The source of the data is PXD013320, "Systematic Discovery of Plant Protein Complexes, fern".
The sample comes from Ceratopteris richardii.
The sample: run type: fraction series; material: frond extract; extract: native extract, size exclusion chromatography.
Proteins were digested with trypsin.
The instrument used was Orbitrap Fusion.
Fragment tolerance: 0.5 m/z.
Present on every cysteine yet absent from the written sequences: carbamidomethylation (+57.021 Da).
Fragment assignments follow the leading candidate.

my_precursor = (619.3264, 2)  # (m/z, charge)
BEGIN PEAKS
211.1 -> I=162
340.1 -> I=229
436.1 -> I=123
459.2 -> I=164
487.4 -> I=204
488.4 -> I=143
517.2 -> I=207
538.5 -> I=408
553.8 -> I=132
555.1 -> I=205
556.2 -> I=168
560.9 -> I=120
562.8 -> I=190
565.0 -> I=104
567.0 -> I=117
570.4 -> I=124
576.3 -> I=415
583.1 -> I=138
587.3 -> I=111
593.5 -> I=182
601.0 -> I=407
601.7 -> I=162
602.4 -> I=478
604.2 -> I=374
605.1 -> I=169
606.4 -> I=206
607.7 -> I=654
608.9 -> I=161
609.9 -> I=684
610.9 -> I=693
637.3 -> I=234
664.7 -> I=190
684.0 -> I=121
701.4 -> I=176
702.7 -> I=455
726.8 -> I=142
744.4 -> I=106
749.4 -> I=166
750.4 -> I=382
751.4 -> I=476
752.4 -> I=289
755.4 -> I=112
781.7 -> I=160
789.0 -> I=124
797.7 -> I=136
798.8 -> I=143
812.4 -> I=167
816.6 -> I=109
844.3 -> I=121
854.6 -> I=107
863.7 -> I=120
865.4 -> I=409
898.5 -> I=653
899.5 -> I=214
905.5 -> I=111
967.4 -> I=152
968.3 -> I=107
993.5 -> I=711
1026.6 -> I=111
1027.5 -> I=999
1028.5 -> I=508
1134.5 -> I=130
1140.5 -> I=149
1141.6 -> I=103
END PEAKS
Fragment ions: 517.2 y5, 604.2 y6, 751.4 y7, 898.5 y8, 1027.5 y9, 1140.5 y10, 211.1 b2, 340.1 b3, 487.4 b4, 459.2 a4, 609.9 precursor-H2O++, 605.1 y6 M+1, 752.4 y7 M+1, 899.5 y8 M+1, 1028.5 y9 M+1, 1141.6 y10 M+1
Candidate: PLEFFSEGIAK, 0.99
Mods: none; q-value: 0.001; Protein: PIFI-like Ig-like domain-containing protein (KP509_02G104100, A0A8T2V9C9); Location: 195-205; Species: Ceratopteris richardii; Order taken from the database: E7-K11